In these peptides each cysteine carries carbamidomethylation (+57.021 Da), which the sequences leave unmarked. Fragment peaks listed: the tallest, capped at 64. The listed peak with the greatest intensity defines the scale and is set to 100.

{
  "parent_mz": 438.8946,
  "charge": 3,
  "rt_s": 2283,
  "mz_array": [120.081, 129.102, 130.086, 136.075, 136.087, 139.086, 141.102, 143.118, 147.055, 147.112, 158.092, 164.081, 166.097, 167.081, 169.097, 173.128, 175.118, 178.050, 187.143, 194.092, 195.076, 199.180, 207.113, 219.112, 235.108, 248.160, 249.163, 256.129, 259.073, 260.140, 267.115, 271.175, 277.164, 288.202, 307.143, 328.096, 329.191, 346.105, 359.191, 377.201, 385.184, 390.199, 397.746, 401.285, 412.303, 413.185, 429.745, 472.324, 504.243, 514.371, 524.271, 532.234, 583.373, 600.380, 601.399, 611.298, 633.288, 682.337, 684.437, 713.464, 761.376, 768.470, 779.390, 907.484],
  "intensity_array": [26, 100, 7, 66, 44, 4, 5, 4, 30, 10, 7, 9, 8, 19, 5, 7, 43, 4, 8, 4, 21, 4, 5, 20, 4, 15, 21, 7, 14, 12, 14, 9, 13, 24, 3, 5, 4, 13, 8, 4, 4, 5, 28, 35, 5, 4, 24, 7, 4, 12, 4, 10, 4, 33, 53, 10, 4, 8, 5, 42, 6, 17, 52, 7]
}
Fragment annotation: y1-H2O = 129.10, Y immonium = 136.08, y7 = 779.39, F immonium = 120.08, y2 = 248.16, internal-PASFE = 532.23, y1 = 147.11, y5 = 611.30, y3-H2O = 359.19, y6 = 682.34, internal-PAS = 256.13, y1-NH3 = 130.09, y8 = 907.48, y7-H2O = 761.38, y7²⁺ = 390.20, y4 = 524.27, internal-PASFET = 633.29, y3 = 377.20
ID: LYMKPASFETK (very high)
Modifications: none
Elemental formula: C61H95N13O17S
Monoisotopic mass: 1313.6690 Da
Precursor mass error: -5.3 ppm
Matched intensity: 34%
Residues the ladder does not order: L1-M3

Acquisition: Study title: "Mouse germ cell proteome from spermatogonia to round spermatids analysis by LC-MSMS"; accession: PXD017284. Species sampled: Mus musculus. Sample conditions: material: male germ cells; fraction: fraction 5. The proteins were cleaved with trypsin. Fragmentation: HCD; instrument: Q Exactive HF.